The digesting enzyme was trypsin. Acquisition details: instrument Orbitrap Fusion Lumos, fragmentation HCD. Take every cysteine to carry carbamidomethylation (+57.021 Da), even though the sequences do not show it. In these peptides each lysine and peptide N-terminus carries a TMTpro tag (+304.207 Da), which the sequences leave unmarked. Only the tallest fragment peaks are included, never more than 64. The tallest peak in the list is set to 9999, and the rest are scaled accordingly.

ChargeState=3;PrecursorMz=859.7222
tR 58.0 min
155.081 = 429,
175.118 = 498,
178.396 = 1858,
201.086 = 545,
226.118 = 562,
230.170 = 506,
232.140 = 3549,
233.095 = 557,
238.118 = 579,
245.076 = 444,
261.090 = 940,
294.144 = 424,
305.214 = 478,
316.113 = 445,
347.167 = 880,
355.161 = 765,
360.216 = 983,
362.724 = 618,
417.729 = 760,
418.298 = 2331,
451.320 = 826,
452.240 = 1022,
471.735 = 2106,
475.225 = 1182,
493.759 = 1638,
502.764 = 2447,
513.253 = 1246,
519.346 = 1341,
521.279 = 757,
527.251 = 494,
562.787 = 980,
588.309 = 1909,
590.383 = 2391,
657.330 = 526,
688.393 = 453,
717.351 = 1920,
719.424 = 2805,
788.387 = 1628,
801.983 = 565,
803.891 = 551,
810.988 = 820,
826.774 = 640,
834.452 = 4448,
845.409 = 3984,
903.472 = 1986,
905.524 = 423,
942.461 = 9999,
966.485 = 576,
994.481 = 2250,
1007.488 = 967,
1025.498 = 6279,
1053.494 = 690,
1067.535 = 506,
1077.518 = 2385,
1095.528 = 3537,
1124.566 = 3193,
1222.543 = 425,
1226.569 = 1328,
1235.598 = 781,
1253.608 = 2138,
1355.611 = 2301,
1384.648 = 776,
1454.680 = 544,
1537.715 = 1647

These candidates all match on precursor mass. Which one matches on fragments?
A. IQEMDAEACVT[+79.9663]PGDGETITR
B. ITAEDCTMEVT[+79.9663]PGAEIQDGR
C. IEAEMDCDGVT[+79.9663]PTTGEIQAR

Choose B, ITAEDCTMEVT[+79.9663]PGAEIQDGR. Count of matched b and y ions: 2 for A, 22 for B and 2 for C.

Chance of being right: 0.99
Assignments:
y9 942.461
y10-H3PO4 1025.498
b5 834.452
y8 845.409
y2 232.140
b7 1095.528
y11-H3PO4 1124.566
b4 719.424
b3 590.383
b7-H2O 1077.518
b1 418.298
b9 1355.611
b6 994.481
y12-H3PO4 1253.608
y9^2+ 471.735
y6 717.351
y5 588.309
b11-H3PO4 1537.715
y7 788.387
b2 519.346
b8 1226.569
y10-H3PO4^2+ 513.253
y4 475.225
y11-H3PO4^2+ 562.787
int. ME 261.090
y3 347.167
y13-H3PO4 1384.648
int. PGAE 355.161
y4^2+ 238.118
a6 966.485
int. PGA 226.118
int. TM 233.095
int. AE 201.086
b10 1454.680
a7 1067.535
y1 175.118
tag ion 305.214
int. AED 316.113
int. ED 245.076
int. PG 155.081
y11 1222.543